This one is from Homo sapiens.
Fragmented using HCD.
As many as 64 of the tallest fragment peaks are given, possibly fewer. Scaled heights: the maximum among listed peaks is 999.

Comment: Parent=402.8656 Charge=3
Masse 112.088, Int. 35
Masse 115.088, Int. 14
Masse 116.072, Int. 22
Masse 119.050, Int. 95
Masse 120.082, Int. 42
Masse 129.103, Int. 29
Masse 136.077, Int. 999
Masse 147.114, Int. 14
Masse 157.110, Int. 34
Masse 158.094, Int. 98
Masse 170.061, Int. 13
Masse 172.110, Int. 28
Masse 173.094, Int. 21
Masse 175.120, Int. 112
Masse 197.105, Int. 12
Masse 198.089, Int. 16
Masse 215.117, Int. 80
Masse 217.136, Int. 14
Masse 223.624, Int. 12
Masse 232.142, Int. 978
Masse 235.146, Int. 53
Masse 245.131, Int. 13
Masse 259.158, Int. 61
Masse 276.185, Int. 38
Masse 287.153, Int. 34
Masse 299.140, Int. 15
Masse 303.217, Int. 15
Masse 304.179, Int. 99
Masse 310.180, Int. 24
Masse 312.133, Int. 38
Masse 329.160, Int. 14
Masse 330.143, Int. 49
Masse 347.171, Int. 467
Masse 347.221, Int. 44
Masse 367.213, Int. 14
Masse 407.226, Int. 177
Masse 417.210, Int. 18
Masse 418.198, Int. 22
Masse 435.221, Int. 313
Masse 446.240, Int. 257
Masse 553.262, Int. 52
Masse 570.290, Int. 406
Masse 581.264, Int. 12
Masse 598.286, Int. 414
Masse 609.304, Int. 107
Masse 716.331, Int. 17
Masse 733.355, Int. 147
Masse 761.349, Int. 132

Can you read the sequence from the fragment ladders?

The neutral mass of the precursor (m/z 402.8656, 3+) is 1205.575 Da.

Stepping through the y ions from the C-terminus, beginning from water plus a proton (19.018):
y1 175.120: +156.102 = R
y2 232.142: +57.022 = G
y3 347.171: +115.029 = D
y4 446.240: +99.069 = V
y5 609.304: +163.064 = Y
The last y ion falls 597.28 short of MH+, which corresponds to an open gap

The b series is read from the N-terminus and starts from a proton (1.007):
b2 304.179: +303.172 = a gap, perhaps F + R
b3 435.221: +131.042 = M
b4 598.286: +163.065 = Y
b5 761.349: +163.063 = Y

Result: [gap 303.172]MYYVDGR, incomplete where a mass is shown.

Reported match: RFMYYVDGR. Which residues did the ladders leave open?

- RF: calculated 303.170, observed 303.172
The peptide's calculated mass is 1205.565 Da.

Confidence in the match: 0.99
Annotated peaks: 112.088 -> imm R-NH3, 120.082 -> imm F, 136.077 -> imm Y, 157.110 -> y1-H2O+, 158.094 -> y1-NH3+, 175.120 -> y1+, 215.117 -> y2-NH3+, 223.624 -> y4++, 232.142 -> y2+, 276.185 -> a2+, 287.153 -> b2-NH3+, 304.179 -> b2+, 329.160 -> y3-H2O+, 330.143 -> y3-NH3+, 347.171 -> y3+, 407.226 -> a3+, 417.210 -> b3-H2O+, 418.198 -> b3-NH3+, 435.221 -> b3+, 446.240 -> y4+, 570.290 -> a4+, 581.264 -> b4-NH3+, 598.286 -> b4+, 609.304 -> y5+, 733.355 -> a5+, 761.349 -> b5+